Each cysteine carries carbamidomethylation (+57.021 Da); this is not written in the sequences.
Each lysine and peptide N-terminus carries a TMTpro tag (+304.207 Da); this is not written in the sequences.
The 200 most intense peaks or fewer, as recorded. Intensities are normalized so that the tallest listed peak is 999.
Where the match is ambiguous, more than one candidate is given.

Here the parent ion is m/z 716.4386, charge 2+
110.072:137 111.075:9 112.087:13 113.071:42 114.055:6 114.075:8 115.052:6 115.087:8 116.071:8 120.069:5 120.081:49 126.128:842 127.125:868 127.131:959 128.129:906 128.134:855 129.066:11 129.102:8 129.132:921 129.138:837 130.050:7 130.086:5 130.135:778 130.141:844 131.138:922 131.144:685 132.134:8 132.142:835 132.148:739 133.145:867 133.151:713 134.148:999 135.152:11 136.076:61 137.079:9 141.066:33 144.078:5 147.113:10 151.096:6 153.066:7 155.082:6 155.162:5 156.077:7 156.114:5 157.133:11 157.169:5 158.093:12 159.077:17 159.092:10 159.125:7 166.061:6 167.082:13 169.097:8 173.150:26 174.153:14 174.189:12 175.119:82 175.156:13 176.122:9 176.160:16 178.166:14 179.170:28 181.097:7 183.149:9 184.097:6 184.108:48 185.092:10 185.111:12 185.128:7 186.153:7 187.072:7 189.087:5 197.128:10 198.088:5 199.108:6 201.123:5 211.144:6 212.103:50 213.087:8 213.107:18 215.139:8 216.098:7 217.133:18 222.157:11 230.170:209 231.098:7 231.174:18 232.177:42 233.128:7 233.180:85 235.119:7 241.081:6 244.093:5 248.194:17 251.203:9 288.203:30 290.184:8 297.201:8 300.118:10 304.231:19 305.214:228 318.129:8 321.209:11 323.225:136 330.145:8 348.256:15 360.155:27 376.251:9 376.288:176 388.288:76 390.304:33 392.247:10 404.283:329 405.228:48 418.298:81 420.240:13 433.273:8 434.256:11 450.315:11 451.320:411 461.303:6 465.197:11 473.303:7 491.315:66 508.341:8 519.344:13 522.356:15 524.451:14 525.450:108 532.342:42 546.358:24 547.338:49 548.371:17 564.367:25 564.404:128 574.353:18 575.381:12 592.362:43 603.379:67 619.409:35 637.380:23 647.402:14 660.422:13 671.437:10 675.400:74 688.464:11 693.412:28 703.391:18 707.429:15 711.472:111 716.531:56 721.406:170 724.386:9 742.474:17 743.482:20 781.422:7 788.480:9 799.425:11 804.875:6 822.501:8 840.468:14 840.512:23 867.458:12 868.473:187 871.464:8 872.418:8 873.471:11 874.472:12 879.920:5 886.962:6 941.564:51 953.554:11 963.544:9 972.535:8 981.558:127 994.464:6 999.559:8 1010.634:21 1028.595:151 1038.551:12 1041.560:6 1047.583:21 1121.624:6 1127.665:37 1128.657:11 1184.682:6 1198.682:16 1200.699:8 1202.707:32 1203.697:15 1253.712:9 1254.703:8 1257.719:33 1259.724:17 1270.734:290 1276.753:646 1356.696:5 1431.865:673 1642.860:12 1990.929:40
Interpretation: VSTEFLK [99%]
Modifications: only the fixed ones; Formula: C54[13C]14H112N10[15N]4O18; Mass error: -0.3 ppm; Explained intensity: 81%; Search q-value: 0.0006; From protein: Nesprin-2 (LOC103067862, A0A9F5IY19); Position in protein: 3637-3643; Protein's organism: Python bivittatus; Residues the ladder does not order: none
Fragment matches: 120.081 Imm-F, 126.128 tag reporter, 127.125 tag reporter, 127.131 tag reporter, 128.129 tag reporter, 128.134 tag reporter, 129.132 tag reporter, 129.138 tag reporter, 130.135 tag reporter, 130.141 tag reporter, 131.138 tag reporter, 131.144 tag reporter, 132.134 tag reporter, 132.142 tag reporter, 132.148 tag reporter, 133.145 tag reporter, 133.151 tag reporter, 134.148 tag reporter, 135.152 tag reporter, 300.118 STE-H2O internal, 305.214 tag ion, 318.129 STE internal, 376.288 a1, 404.283 b1, 451.320 y1, 465.197 STEF internal, 473.303 b2-H2O, 491.315 b2, 564.367 a3, 564.404 y2, 574.353 b3-H2O, 592.362 b3, 693.412 a4, 703.391 b4-H2O, 707.429 precursor-H2O²⁺, 711.472 y3, 721.406 b4, 822.501 y4-H2O, 840.468 a5, 840.512 y4, 868.473 b5, 941.564 y5, 953.554 a6, 963.544 b6-H2O, 981.558 b6, 1028.595 y6, 1431.865 precursor

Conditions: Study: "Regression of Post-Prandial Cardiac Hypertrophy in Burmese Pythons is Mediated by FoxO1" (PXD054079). The sample was obtained from Python bivittatus. The sample: material: heart ventricle tissue; mixed: pooled feeding timepoints (TMT multiplex). The sample was digested using trypsin. Recorded on Q Exactive HF-X. Peaks come from MaxQuant's processed lists, in which most multiply charged fragments are given as 1+.